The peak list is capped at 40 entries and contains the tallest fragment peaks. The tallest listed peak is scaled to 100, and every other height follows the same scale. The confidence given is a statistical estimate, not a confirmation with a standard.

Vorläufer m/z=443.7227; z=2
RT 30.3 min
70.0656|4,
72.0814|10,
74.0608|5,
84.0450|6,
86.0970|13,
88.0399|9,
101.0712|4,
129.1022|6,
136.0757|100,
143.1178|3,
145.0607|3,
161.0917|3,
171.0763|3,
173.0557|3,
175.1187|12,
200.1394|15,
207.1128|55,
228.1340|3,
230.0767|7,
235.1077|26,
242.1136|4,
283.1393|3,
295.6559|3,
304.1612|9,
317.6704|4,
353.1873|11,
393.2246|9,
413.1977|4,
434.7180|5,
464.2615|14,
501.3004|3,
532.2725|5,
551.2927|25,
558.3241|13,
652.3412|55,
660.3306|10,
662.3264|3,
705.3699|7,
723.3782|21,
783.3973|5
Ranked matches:
* YATSAFAR [0.99]
PTMs: none
Elemental formula: C40H59N11O12
Calculated monoisotopic mass: 885.4345 Da
Explained intensity: 70%
Backbone bonds with an ion: 6 of 7
Measured neutral mass: 885.431 Da
Fragment assignments: 136.0757 imm Y, 207.1128 a2, 652.3412 y6, 235.1077 b2, 551.2927 y5, 723.3782 y7, 464.2615 y4, 175.1187 y1, 353.1873 y7-H2O^2, 393.2246 y3, 705.3699 y7-H2O, 434.7180 precursor-H2O^2, 74.0608 imm T, 317.6704 y6-H2O^2

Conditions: The sample is from Methylocystis hydrogenophila. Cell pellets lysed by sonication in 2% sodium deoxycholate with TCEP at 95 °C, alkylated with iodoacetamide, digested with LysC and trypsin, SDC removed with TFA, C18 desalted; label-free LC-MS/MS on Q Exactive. Sample conditions: strain: SC2; material: cells. Protease for the digest: trypsin. Instrument = Q Exactive.